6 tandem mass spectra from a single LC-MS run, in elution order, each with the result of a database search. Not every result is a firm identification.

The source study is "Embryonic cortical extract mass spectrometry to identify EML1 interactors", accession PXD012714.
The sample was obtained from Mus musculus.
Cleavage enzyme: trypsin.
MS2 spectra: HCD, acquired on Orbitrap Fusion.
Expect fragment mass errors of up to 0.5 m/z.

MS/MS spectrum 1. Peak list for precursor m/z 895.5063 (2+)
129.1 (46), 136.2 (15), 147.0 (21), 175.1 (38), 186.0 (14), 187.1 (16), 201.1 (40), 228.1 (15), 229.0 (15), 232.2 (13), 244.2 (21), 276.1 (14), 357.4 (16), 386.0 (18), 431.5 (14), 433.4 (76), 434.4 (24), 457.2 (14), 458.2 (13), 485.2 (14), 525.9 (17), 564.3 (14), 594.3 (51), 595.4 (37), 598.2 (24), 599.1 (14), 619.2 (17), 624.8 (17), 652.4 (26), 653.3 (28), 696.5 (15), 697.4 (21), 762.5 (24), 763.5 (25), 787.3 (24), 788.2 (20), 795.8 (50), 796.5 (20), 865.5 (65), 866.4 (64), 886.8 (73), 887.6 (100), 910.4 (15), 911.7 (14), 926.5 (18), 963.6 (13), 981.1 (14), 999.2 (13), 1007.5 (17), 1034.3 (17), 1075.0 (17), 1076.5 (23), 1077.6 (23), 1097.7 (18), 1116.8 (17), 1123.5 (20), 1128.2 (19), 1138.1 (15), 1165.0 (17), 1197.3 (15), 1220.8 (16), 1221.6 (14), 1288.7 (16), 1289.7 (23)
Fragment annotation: 175.1 is y1 | 232.2 is y2 | 595.4 is y5 | 652.4 is y6 | 865.5 is y8 | 433.4 is y8++ | 795.8 is y15++ | 201.1 is b2 | 485.2 is b5 | 697.4 is b7 | 963.6 is y9-NH3 | 1288.7 is y12-NH3 | 457.2 is a5 | 886.8 is precursor-H2O++
Peptide: AEGQVLVLDGRGHLLGR
Estimated probability: 99%
Chemical formula: C77H132N26O23; Intensity explained: 31%; Order not fixed by the main ion series: A1-E2, G3-V5, L6-V7, L8-D9, G10-R11, H13-L15

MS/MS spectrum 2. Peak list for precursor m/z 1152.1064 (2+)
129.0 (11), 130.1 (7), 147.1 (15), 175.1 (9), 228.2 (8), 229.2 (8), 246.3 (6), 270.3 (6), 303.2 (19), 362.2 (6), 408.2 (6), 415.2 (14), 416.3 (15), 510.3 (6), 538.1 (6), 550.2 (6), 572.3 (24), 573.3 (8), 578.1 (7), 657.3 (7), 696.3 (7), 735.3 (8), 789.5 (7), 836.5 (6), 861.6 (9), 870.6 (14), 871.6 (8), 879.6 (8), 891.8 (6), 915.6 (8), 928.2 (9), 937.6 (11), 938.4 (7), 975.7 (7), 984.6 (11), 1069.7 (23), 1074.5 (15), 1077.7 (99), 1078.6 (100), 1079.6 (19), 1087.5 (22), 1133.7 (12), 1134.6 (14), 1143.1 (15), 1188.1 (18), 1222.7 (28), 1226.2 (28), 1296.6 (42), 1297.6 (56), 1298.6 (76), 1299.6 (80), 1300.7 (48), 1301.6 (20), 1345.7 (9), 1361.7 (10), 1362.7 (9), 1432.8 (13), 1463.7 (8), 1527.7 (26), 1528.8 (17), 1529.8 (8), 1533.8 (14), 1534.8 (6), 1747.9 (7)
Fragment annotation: 147.1 is y1 | 572.3 is y5 | 915.6 is y8 | 1345.7 is y12 | 1432.8 is y13 | 1533.8 is y14 | 1747.9 is y16 | 228.2 is b3 | 657.3 is b7 | 129.0 is y1-H2O | 538.1 is b6-H2O | 415.2 is a5 | 1143.1 is precursor-H2O++ | 573.3 is y5 isotope | 1534.8 is y14 isotope
Peptide: GGLQSITLTSSVDESQKPNTLK
Estimated probability: 90%
Chemical formula: C97H167N27O37; Intensity explained: 14%; Order not fixed by the main ion series: G1-L3, Q4-I6, S11-E14, S15-K17, P18-L21

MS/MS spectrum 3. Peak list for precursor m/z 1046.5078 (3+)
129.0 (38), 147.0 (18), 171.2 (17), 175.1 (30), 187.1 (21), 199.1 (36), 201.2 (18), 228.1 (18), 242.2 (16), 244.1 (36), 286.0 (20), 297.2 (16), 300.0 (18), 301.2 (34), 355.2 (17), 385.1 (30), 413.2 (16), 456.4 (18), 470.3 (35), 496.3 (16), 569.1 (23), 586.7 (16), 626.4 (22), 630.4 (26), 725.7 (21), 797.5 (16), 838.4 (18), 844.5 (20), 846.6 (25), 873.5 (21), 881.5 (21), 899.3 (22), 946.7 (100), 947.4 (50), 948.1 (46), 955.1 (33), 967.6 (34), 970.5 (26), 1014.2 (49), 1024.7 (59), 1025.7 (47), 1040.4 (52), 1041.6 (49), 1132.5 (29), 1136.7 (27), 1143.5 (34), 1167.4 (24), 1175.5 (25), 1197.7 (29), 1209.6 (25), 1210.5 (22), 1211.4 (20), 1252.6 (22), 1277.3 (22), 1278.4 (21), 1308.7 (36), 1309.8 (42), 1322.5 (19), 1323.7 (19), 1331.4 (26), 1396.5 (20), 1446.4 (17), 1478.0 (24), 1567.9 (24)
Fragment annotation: nothing assigned
Peptide: no confident match

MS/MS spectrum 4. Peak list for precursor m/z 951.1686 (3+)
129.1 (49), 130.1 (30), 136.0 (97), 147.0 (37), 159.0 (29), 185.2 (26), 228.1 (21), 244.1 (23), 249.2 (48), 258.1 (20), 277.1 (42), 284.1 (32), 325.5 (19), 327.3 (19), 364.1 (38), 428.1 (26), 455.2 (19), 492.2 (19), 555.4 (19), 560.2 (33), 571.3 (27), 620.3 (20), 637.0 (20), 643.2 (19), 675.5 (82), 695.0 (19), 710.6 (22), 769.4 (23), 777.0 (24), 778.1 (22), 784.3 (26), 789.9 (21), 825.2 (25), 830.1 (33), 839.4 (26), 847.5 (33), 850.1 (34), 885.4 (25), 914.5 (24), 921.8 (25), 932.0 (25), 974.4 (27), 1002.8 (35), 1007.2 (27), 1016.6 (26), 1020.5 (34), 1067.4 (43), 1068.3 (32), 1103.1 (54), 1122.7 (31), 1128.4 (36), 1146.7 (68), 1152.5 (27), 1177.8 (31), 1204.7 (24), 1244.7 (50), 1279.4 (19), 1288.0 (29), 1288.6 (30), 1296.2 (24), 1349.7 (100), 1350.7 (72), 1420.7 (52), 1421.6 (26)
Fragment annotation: 147.0 is y1 | 492.2 is y4 | 620.3 is y5 | 1020.5 is y9 | 1349.7 is y12 | 675.5 is y12++ | 1420.7 is y13 | 974.4 is y19++ | 1002.8 is y20++ | 1067.4 is y21++ | 1103.1 is y22++ | 1146.7 is y23++ | 1244.7 is y25++ | 830.1 is y25+++ | 1288.6 is y26++ | 277.1 is b2 | 364.1 is b3 | 560.2 is b5 | 228.1 is y2-H2O | 249.2 is a2 | 136.0 is imm Y | 1350.7 is y12 isotope | 1421.6 is y13 isotope
Peptide: YLSPVSAEGAQGGTIAPMTGTIEKVFVK
Estimated probability: 90%
Chemical formula: C128H207N31O40S; Intensity explained: 50%; Order not fixed by the main ion series: Y1-L2, P4-V5, A10-I15, P17-T19, G20-E23, V25-V27

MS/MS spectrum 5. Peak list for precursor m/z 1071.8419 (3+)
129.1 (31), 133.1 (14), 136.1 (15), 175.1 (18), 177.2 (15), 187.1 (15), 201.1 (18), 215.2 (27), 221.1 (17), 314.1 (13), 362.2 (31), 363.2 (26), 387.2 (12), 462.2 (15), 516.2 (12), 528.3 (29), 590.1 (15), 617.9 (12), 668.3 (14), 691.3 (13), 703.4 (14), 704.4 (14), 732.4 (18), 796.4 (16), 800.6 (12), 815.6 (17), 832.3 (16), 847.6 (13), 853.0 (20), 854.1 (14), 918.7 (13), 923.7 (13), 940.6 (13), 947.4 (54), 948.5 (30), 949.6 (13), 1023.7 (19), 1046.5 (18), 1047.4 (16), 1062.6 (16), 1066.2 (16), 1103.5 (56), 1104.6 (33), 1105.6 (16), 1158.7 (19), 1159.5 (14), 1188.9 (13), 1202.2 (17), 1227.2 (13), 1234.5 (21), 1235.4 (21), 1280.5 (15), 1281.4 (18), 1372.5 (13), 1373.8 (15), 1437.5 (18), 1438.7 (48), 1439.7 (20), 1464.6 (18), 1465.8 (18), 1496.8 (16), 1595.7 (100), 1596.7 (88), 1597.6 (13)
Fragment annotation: nothing assigned
Peptide: unknown

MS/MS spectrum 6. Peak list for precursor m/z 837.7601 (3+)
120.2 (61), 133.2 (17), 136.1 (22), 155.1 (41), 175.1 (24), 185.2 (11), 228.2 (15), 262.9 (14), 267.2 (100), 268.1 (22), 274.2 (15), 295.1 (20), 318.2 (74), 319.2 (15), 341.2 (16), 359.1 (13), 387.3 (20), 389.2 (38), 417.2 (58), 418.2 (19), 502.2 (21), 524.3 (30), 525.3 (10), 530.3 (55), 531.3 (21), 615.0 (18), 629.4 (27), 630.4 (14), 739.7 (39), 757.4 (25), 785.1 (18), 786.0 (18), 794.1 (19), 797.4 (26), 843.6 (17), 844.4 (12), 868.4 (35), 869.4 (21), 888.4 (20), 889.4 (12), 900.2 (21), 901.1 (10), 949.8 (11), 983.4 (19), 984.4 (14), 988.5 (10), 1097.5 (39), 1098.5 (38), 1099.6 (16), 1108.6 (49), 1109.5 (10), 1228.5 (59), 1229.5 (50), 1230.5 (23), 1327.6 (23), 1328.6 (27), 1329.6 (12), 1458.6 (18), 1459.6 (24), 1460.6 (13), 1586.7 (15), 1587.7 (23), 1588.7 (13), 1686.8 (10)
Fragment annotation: nothing assigned
Peptide: no confident match